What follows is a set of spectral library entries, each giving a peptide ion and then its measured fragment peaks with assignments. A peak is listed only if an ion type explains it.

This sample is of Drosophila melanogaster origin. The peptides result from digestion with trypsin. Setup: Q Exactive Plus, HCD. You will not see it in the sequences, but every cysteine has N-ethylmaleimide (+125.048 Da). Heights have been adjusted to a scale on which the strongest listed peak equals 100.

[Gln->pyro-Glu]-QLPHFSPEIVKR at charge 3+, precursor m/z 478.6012
[102.055,10] (E immonium),[110.072,26] (H immonium),[120.081,56] (F immonium),[175.119,51] (y1),[197.129,28] (a2),[199.108,11] (internal PE-28),[201.645,13] (y3(2+)),[207.124,11] (internal PH-28)
[227.103,14] (internal PE),[235.120,24] (internal PH),[258.187,39] (y4(2+)),[303.214,37] (y2),[338.166,8] (b6-18(2+)),[371.235,53] (y6(2+)),[371.545,18] (y9(3+)),[402.283,100] (y3)
[403.896,90] (y10(3+)),[414.750,22] (y7(2+)),[431.241,11] (a4),[459.236,18] (b4),[469.218,12] (internal PHFS),[472.598,16] (precursor-18(3+)),[488.285,25] (y8(2+)),[515.367,74] (y4)
[556.815,30] (y9(2+)),[578.308,13] (a5),[605.343,10] (y10(2+)),[606.304,21] (b5),[626.398,14] (y5-18),[644.412,22] (y5),[675.326,19] (b6-18),[693.336,72] (b6)
[741.462,38] (y6),[828.493,9] (y7),[919.431,48] (b8)
Posterior probability: 99%